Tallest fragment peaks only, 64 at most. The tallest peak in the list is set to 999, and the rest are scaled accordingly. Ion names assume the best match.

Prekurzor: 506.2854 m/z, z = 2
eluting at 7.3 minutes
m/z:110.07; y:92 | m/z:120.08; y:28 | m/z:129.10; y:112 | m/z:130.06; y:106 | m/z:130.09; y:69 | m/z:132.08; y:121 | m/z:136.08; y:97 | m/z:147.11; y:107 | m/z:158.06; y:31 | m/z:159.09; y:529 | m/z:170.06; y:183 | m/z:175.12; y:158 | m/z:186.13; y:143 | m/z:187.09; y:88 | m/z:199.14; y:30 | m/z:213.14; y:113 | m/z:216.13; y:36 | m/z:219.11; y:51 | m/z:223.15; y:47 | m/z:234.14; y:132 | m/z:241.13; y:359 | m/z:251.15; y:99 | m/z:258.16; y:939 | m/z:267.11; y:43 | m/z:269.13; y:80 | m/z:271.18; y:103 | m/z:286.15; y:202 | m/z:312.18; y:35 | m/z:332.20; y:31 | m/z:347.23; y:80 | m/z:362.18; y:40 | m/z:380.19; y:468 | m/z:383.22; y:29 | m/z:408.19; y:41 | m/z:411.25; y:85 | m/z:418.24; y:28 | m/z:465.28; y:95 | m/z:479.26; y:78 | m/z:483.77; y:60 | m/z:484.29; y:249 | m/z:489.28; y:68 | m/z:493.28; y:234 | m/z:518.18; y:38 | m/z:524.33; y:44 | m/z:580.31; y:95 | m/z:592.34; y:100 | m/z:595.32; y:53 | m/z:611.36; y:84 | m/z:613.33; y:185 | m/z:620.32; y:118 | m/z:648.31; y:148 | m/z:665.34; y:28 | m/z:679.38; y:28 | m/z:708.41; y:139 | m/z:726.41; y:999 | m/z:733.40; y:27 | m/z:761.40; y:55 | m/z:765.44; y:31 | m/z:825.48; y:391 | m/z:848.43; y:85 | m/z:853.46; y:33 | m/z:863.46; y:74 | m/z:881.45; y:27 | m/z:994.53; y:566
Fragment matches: imm. H at 110.07 | y1-H2O at 129.10 | y1-NH3 at 130.09 | y1 at 147.11 | imm. W at 159.09 | y2-H2O at 216.13 | int(HI-CO) at 223.15 | y2 at 234.14 | int(HI) at 251.15 | a2 at 258.16 | int(EH) at 267.11 | b2 at 286.15 | y3 at 347.23 | int(LEH-H2O) at 362.18 | int(LEH) at 380.19 | int(VLEH) at 479.26 | y4 at 484.29 | int(LEHI) at 493.28 | y5-H2O at 595.32 | y5 at 613.33 | b5 at 665.34 | y6-H2O at 708.41 | y6 at 726.41 | y7 at 825.48
Best match: WVLEHISK, firm
Elemental formula: C48H74N12O12 | Explained intensity: 59% | Bond coverage: 7 of 7 | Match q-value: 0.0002 | Precursor neutral mass: 1010.556 Da | Order taken from the database: none

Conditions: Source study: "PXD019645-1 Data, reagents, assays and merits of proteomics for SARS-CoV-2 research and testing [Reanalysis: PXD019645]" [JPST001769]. Cleavage enzyme: trypsin. Mass spectrometer: Orbitrap Fusion Lumos.